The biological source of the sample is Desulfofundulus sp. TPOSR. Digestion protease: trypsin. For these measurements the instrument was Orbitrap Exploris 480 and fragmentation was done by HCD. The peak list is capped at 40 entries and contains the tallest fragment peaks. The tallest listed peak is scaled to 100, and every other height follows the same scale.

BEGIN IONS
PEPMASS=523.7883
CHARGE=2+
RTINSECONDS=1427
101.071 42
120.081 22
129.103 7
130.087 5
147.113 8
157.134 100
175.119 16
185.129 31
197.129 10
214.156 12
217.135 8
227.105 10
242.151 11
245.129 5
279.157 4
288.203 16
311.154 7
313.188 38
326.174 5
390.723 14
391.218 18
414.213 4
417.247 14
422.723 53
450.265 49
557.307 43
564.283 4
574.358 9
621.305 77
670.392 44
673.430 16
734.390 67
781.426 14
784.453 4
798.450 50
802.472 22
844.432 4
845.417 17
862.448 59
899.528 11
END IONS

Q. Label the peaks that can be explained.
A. Imm-Q 101.071, a2 157.134, y1 175.119, b2 185.129, internal IQ-CO 214.156, internal IQ 242.151, y5-CH4SO++ 279.157, y2 288.203, y5++ 311.154, b3 313.188, y3 417.247, y7-H2O++ 422.723, y5-CH4SO 557.307, y4 564.283, y5 621.305, y6-CH4SO 670.392, y6 734.390, y7-CH4SO 798.450, y7-H2O 844.432, y7-NH3 845.417, y7 862.448

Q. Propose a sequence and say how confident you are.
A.
  AIQLGM(+15.99)ELR, probability 99%
Another precursor seems to contribute: FPEVVQTVK [z=2] - y1 147.113, b2 245.129, y5 574.358, y6 673.430, y7 802.472, y8 899.528